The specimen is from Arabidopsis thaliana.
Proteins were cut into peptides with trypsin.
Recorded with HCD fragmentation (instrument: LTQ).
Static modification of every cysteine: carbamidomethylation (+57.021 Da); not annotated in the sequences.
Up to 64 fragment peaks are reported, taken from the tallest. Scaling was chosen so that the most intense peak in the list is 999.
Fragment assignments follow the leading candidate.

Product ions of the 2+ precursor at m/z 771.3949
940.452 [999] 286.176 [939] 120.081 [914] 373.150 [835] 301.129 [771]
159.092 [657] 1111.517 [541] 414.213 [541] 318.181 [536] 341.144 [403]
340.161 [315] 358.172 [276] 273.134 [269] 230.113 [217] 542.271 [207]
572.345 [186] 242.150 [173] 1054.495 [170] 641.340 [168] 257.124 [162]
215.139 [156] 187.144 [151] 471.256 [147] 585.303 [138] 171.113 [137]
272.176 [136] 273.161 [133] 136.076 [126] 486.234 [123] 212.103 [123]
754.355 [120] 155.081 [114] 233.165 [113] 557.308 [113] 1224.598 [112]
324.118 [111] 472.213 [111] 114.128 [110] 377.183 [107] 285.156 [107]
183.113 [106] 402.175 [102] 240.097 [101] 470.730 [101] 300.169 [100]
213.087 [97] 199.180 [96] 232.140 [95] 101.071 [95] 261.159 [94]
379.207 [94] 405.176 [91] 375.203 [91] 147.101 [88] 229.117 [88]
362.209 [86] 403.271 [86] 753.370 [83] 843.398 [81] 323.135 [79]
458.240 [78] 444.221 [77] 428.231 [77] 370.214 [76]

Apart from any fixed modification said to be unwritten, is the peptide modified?
No, none.

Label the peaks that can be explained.
y2 +GR at 232.140; y3 +F at 379.207; y4 +Y at 542.271; y5 +V at 641.340; y7 +SD at 843.398; y8 +P at 940.452; y8++ at 470.730; y9 +N at 1054.495; y10 +G at 1111.517; y11 +L at 1224.598; b2 +IG at 171.113; b3 +F at 318.181; b3-H2O at 300.169; b6-NH3 at 585.303; int LGN at 285.156; int GFLG at 375.203; imm(F) at 120.081; imm(Y) at 136.076

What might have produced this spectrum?
IGFLGNPSDVYFGR 99%

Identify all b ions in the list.
b2 and b3.

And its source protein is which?
Glucuronokinase 1 (GLCAK1, Q93ZC9), residues 25 to 38 (not unique: other genes encoding it, 5).